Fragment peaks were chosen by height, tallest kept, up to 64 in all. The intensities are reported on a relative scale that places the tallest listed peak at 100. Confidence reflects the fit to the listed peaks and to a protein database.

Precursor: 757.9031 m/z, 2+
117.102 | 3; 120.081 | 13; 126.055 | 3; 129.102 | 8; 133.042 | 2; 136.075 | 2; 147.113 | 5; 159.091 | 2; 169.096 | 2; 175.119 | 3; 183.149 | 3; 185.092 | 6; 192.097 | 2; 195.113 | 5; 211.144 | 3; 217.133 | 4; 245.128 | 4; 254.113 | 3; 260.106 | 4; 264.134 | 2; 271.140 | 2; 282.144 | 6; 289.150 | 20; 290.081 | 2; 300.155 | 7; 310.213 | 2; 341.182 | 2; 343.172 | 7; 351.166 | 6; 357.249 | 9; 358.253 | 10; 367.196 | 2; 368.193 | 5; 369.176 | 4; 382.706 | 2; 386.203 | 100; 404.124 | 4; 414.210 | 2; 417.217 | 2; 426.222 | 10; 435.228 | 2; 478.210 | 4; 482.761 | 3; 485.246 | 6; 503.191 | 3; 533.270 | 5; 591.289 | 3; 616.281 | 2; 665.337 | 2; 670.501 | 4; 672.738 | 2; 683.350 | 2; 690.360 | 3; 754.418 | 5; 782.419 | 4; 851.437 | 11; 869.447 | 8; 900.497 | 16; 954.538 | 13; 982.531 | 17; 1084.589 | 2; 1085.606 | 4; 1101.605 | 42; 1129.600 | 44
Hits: unknown
Neutral mass: 1513.792 Da

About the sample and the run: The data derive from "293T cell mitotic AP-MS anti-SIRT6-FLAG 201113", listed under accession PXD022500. Taxon: Homo sapiens. The sample: strain: HEK293T; material: cells; treatment: paclitaxel (mitotic arrest); time: mitosis; medium: DMEM with 10% fetal bovine serum; extract: anti-FLAG immunoprecipitation, in-gel digest. Enzyme: trypsin. Acquisition details: instrument Q Exactive HF, fragmentation HCD.